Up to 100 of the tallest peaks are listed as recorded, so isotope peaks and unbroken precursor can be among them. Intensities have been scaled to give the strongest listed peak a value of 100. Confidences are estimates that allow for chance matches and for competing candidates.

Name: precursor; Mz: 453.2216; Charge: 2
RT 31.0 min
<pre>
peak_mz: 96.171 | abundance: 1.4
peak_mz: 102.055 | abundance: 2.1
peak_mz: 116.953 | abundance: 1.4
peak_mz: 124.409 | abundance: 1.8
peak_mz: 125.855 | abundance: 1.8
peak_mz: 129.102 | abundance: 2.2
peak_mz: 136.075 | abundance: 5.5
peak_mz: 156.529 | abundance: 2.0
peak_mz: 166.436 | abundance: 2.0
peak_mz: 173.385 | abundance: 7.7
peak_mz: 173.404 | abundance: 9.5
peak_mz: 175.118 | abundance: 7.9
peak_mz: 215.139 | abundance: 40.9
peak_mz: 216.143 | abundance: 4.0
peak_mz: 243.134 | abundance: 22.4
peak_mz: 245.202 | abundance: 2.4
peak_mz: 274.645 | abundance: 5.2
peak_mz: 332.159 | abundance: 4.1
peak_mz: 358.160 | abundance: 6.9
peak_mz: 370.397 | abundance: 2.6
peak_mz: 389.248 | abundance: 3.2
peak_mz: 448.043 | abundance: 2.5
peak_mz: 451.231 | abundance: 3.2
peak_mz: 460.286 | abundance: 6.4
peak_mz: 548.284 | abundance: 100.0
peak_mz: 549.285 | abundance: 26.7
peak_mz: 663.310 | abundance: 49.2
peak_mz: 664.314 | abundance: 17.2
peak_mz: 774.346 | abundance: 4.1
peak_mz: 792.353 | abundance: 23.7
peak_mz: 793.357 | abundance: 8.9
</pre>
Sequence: LEDPFER (prob. 99%)
Formula: C40H60N10O14
Theoretical neutral mass: 904.4290 Da
Protein: Chaperonin GroEL (groL2, A0A0D8FWT3)
Residues: 61-67
Neutral mass: 904.429 Da
Order not fixed by the main ion series: F5-E6
Matched peaks:
- 548.284: y4
- 663.310: y5
- 215.139: a2
- 549.285: y4 isotope
- 792.353: y6
- 243.134: b2
- 664.314: y5 isotope
- 793.357: y6 isotope
- 175.118: y1
- 358.160: b3
- 274.645: y4++
- 332.159: y5++
- 774.346: y6-H2O
- 216.143: a2 isotope
- 451.231: y3
- 102.055: Imm-E

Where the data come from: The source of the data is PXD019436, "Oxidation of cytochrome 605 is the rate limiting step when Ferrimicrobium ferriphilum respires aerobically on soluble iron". The sample derives from Ferrimicrobium acidiphilum DSM 19497. The sample: run type: fraction series; strain: DSM 19497; material: cells; fraction: basic reverse phase fraction 03. The peptides result from digestion with trypsin. The peptide ions were fragmented by HCD; the mass spectrometer was Orbitrap Fusion.